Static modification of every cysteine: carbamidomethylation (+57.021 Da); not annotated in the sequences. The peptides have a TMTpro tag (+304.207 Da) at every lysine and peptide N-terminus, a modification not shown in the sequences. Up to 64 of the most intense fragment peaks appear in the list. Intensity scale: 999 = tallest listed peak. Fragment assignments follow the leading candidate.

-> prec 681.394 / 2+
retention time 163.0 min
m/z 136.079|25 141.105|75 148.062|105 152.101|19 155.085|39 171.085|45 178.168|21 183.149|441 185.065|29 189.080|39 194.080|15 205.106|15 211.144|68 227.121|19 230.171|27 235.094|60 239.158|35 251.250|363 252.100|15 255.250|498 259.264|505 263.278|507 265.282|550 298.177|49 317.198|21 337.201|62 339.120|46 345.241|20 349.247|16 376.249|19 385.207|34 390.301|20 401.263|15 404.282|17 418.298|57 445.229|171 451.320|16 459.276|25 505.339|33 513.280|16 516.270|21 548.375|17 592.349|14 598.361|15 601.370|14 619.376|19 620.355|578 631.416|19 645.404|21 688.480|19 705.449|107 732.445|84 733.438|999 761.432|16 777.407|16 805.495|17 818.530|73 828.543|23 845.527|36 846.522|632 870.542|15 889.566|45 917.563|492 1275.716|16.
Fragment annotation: y1 at 148.062, int(PI-CO) at 183.149, int(PI) at 211.144, y2 at 235.094, int(PIS) at 298.177, a1 at 390.301, b1 at 418.298, y4 at 445.229, b2 at 505.339, y5 at 516.270, b3 at 620.355, a4 at 705.449, b4 at 733.438, a5 at 818.530, b5 at 846.522, a6 at 889.566, b6 at 917.563
Candidates, best first:
  LSDLLAPISE, 0.99
Molecular formula: C55[13C]7H105N11[15N]2O20; Calculated monoisotopic mass: 1360.7774 Da; Share of listed intensity explained: 53%; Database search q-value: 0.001; Source protein: Adenylyl cyclase-associated protein (Cap1, G3HN88); Protein's organism: Cricetulus griseus; Termini: one end was not made by the enzyme

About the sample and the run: The analysed material came from Cricetulus griseus. Conditions of this sample: run type: fraction series; strain: CHO-K1 GS; material: cells; extract: tryptic peptides, high pH reversed-phase fraction; fraction: fraction 3. Enzyme: trypsin. Instrument = timsTOF Pro.